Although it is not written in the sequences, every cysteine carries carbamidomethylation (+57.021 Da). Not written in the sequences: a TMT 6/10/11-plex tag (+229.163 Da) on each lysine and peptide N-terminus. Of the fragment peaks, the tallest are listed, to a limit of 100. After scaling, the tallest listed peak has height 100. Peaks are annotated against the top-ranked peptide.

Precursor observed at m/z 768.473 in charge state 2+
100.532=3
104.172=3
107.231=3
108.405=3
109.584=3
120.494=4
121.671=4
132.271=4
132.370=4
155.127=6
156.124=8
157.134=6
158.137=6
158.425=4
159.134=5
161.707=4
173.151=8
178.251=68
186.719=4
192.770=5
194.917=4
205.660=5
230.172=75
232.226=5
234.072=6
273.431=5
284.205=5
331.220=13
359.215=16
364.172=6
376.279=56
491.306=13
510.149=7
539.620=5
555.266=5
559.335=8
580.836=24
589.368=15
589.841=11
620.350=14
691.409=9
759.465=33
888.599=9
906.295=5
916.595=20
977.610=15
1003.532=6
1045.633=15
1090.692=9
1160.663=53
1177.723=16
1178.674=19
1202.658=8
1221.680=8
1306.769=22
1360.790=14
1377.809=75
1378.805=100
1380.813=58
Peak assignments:
- 230.17: intact tag
- 331.22: a1
- 359.22: b1
- 376.28: y1
- 491.31: y2
- 559.34: b3
- 580.84: b6++
- 589.37: y6++
- 620.35: y3
- 759.47: parent-H2O++
- 888.60: a4
- 916.60: b4
- 977.61: y4
- 1045.63: b5
- 1090.69: y5
- 1160.66: b6
- 1177.72: y6
Likeliest peptide: ESLKEDK
Est. probability: 0.99
Mods: only the fixed ones
Cleavages seen: 6 of 6
Source protein: Multifunctional fusion protein (secD, B8FQU8)
Protein positions: 545-551
Protein's organism: Desulfitobacterium hafniense
Neutral mass: 1534.931 Da

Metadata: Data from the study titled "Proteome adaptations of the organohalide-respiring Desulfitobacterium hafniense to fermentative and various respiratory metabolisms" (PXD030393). Species: Desulfitobacterium hafniense DCB-2. The sample: strain: DCB-2; material: cells; extract: OFF-Gel peptide fraction; fraction: 03. Proteins were cut into peptides with trypsin. Recorded with HCD fragmentation (instrument: Orbitrap Fusion Lumos).